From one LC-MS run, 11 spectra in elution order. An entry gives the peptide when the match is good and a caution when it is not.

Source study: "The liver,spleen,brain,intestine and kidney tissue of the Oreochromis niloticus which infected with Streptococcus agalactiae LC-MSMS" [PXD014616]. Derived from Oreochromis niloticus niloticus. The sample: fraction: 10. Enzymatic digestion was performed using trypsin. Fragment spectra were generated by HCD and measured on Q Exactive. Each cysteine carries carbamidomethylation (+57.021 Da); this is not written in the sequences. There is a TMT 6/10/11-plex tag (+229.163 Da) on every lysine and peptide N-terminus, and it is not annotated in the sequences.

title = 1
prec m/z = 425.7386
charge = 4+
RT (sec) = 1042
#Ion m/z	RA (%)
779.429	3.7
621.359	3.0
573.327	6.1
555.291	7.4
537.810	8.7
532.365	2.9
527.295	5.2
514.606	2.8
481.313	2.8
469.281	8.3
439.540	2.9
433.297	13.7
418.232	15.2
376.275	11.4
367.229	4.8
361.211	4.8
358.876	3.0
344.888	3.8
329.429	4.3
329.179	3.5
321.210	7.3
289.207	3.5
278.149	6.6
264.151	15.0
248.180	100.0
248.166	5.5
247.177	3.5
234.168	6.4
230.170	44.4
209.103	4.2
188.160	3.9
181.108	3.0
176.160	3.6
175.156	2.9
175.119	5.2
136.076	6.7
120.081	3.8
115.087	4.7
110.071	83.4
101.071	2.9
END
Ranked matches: unassigned

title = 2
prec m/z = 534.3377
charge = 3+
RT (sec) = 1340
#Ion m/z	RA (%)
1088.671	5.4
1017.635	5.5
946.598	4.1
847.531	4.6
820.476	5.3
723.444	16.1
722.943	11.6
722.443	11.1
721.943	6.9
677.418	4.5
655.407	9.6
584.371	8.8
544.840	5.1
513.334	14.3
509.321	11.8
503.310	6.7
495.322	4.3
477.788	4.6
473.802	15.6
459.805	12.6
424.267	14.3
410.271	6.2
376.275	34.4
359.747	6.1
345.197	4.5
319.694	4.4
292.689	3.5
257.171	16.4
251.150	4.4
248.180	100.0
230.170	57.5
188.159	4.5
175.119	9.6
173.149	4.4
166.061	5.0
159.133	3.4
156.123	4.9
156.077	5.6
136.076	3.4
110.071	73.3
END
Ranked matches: unassigned

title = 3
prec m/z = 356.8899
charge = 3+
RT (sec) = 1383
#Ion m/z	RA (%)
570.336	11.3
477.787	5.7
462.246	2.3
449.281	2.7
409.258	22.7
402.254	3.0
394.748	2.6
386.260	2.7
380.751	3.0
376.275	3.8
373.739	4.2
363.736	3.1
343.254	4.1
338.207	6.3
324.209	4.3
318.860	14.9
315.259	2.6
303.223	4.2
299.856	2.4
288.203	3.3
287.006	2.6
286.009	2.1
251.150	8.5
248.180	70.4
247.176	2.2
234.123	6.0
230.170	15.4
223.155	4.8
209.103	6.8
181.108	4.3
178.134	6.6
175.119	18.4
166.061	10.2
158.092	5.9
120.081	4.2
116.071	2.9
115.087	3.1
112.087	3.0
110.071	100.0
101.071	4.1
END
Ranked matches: no peptide assigned

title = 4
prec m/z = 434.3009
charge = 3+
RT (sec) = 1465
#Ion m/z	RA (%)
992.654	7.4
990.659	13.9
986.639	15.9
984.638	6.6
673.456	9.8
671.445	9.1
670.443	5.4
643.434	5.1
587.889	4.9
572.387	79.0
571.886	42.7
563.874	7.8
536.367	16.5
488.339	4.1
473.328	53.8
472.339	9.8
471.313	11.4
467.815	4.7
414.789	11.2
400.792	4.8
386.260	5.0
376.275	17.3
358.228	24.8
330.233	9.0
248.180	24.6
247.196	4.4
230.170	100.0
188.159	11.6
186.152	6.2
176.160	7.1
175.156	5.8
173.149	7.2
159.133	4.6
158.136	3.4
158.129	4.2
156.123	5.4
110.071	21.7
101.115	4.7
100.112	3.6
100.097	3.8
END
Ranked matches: no reliable match

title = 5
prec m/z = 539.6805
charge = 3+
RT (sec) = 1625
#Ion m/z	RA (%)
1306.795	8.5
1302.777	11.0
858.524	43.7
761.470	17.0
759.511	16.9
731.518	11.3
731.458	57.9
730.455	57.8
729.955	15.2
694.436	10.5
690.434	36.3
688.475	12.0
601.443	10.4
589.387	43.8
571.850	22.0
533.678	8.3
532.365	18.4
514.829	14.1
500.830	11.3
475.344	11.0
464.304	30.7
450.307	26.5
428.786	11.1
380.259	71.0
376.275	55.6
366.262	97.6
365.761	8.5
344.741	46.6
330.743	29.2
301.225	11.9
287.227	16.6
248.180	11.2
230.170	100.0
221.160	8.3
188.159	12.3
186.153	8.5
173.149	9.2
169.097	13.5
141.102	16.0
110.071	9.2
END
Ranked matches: {"IYALAPNLRK": "30%"}
Annotation:
| m/z | ion |
|---|---|
| 230.17 | cleaved tag |
| 376.28 | y1 |
| 380.26 | y4(2+) |
| 428.79 | y5(2+) |
| 464.30 | y6(2+) |
| 533.68 | prec-H2O(3+) |
| 690.43 | b4 |
| 759.51 | y4 |
| 761.47 | b5 |
| 858.52 | b6 |

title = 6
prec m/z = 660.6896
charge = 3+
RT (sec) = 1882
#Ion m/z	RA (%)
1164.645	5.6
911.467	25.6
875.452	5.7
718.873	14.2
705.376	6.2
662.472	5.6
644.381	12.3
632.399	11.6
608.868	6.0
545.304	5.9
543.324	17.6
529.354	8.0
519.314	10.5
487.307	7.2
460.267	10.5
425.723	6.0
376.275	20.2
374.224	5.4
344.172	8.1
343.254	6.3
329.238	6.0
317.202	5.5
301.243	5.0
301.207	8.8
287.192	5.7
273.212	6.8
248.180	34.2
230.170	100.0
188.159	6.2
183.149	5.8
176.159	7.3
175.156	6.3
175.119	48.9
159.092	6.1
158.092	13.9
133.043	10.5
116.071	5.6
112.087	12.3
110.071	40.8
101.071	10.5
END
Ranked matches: no peptide assigned

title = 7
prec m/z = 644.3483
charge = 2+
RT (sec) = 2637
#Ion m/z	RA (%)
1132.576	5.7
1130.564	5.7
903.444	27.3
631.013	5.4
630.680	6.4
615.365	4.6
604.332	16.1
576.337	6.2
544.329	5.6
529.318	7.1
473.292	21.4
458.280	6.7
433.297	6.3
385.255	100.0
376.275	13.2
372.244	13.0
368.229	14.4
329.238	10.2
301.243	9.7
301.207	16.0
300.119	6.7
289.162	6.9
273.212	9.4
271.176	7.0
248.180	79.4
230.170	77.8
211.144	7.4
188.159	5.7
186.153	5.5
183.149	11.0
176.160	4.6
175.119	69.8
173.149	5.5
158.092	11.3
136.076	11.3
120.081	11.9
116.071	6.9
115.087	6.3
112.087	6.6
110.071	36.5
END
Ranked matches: {"AATMPSDPLR": "85%"}
Taxon: Oreochromis niloticus
Annotation:
| m/z | ion |
|---|---|
| 112.09 | R-NH3 immonium |
| 158.09 | y1-NH3 |
| 175.12 | y1 |
| 183.15 | internal PL-CO |
| 211.14 | internal PL |
| 230.17 | cleaved tag |
| 271.18 | y2-NH3 |
| 273.21 | a1 |
| 300.12 | internal PSD |
| 301.21 | b1 |
| 368.23 | y3-NH3 |
| 372.24 | b2 |
| 385.26 | y3 |
| 473.29 | b3 |
| 576.34 | a4 |
| 604.33 | b4 |
| 903.44 | b7 |

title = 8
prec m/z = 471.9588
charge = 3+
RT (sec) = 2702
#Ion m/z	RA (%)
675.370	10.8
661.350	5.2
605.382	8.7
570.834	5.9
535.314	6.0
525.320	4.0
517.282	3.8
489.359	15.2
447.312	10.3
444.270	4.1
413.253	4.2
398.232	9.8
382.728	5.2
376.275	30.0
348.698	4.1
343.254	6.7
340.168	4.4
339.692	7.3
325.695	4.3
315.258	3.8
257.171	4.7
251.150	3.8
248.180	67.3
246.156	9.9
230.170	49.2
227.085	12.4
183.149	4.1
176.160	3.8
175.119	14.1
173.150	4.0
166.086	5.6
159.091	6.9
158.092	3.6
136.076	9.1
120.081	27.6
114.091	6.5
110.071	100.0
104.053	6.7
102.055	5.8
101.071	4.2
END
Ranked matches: no confident match

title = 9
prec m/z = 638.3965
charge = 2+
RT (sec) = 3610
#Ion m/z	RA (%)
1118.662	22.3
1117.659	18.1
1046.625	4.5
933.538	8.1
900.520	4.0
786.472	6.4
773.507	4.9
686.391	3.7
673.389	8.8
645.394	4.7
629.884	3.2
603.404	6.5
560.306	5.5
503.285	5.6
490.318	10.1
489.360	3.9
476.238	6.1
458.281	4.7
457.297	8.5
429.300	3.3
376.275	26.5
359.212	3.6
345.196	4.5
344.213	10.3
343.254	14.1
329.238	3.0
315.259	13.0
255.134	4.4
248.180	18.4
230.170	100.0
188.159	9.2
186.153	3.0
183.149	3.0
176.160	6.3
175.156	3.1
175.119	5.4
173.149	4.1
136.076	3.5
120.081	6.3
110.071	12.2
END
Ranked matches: {"IDDITLK": "70%", "LDIESLK": "5%"}
More than one sequence is compatible with the scan.
Annotation for the first candidate:
| m/z | ion |
|---|---|
| 230.17 | cleaved tag |
| 315.26 | a1 |
| 343.25 | b1 |
| 376.28 | y1 |
| 458.28 | b2 |
| 489.36 | y2 |
| 629.88 | prec-NH3(2+) |
| 686.39 | b4 |
| 900.52 | b6 |
| 933.54 | y6 |

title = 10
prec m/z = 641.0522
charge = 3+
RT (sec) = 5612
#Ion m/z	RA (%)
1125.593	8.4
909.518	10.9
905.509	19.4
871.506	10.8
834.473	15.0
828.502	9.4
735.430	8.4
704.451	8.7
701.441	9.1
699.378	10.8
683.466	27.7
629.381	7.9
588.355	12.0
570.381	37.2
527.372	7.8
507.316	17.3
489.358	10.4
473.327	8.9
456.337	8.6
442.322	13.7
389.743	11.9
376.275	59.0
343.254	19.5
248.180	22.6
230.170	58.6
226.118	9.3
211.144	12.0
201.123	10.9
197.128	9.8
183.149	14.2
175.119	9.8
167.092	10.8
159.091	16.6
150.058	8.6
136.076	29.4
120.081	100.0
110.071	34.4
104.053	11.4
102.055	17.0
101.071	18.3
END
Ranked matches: {"LVQLIESPIFTYLR": "90%"}
Taxon: Oreochromis niloticus
Annotation:
| m/z | ion |
|---|---|
| 101.07 | Q immonium |
| 102.06 | E immonium |
| 120.08 | F immonium |
| 136.08 | Y immonium |
| 175.12 | y1 |
| 230.17 | cleaved tag |
| 343.25 | b1 |
| 442.32 | b2 |
| 570.38 | b3 |
| 683.47 | b4 |
| 699.38 | y5 |
| 909.52 | y7 |
| 1125.59 | y9 |

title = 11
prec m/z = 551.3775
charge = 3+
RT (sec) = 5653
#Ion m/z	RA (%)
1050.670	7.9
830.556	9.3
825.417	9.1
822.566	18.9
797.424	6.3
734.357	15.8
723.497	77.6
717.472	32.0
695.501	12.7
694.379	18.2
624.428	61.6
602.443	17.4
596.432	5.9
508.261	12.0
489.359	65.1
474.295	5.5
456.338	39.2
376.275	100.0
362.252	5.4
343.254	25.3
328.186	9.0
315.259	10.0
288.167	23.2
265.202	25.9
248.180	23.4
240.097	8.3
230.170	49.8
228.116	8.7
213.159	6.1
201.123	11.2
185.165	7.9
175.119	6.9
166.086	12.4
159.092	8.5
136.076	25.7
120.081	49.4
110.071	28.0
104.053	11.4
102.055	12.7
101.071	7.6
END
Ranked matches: {"ILPAVVLDLLK": "99%"}
Taxon: Oreochromis niloticus
Annotation:
| m/z | ion |
|---|---|
| 185.17 | internal VL-CO |
| 213.16 | internal VL |
| 230.17 | cleaved tag |
| 315.26 | a1 |
| 328.19 | internal VLD |
| 343.25 | b1 |
| 376.28 | y1 |
| 456.34 | b2 |
| 489.36 | y2 |
| 596.43 | a4 |
| 602.44 | y3 |
| 624.43 | b4 |
| 695.50 | a5 |
| 717.47 | y4 |
| 723.50 | b5 |
| 822.57 | b6 |
| 830.56 | y5 |
| 1050.67 | b8 |